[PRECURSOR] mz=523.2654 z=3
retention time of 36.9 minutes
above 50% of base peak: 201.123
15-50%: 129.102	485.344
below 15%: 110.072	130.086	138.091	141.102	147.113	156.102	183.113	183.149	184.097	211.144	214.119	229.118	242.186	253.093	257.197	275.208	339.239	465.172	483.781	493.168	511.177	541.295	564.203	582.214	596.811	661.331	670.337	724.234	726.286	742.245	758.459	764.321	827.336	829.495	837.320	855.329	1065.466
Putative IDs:
1) DLEEDHAC(cam)IPLKK (prob. 0.99)
Formula: C67H110N18O23S; Calculated monoisotopic mass: 1566.7712 Da; Mass error: +2.0 ppm; Explained intensity: 77%; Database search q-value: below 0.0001; Observed mass: 1566.774 Da; Order taken from the database: D1-L2, C8-I9, P10-L11
Assignments:
y1 +K 147.113
y2 +K 275.208
y4 +PL 485.344
y6 +C(cam)I 758.459
y7 +A 829.495
y8 2+ +H 483.781
y9 2+ +D 541.295
y11 2+ +EE 670.337
b2 +DL 229.118
y1-H2O 129.102
y1-NH3 130.086
y2-H2O 257.197
y10-H2O 2+ 596.811
y11-H2O 2+ 661.331
a2 201.123
int. IP-CO 183.149
int. IP 211.144
int. LK 242.186
int. DH 253.093
int. PLK 339.239
int. EEDH 511.177
imm H 110.072

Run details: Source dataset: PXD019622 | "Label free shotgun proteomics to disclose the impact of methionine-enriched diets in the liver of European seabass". Material from Dicentrarchus labrax was analysed. Conditions of this sample: material: liver; time: 85 days of feeding. Protein cleavage by trypsin. Spectra were acquired on Q Exactive.